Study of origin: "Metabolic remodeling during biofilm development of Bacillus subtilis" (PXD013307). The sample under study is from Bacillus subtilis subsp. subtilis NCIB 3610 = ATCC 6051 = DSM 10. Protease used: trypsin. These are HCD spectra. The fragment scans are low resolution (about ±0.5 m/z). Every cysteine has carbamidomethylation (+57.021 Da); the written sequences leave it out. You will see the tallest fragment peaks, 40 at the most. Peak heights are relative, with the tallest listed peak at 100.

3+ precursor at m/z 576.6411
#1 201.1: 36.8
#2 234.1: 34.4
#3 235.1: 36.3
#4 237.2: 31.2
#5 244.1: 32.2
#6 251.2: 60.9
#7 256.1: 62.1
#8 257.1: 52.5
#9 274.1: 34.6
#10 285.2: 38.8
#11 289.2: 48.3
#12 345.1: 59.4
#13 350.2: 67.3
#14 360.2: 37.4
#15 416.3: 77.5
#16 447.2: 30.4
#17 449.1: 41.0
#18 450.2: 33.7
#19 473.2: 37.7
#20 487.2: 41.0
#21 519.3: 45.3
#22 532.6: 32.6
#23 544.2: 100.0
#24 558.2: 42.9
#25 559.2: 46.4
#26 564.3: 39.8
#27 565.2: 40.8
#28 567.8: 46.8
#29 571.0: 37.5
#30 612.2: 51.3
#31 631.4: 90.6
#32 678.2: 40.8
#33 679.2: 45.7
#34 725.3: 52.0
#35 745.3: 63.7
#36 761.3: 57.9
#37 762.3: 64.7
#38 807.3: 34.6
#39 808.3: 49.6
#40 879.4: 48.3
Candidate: IHVVYLEENSGAAVAR, probability 99%
Modified residues: none; Elemental formula: C76H122N22O24; Intensity explained: 38%; Backbone bonds with an ion: 11 of 15; From protein: Putative teichuronic acid biosynthesis glycosyltransferase TuaG (tuaG, O32268); Precursor neutral mass: 1726.901 Da
Peak labels: y6 (544.2), y7 (631.4), y4 (416.3), b3 (350.2), y8 (745.3), y3 (345.1), b6 (725.3), b5 (612.2), y15 2+ (808.3), y11 2+ (559.2), y5 (487.2), b4 (449.1)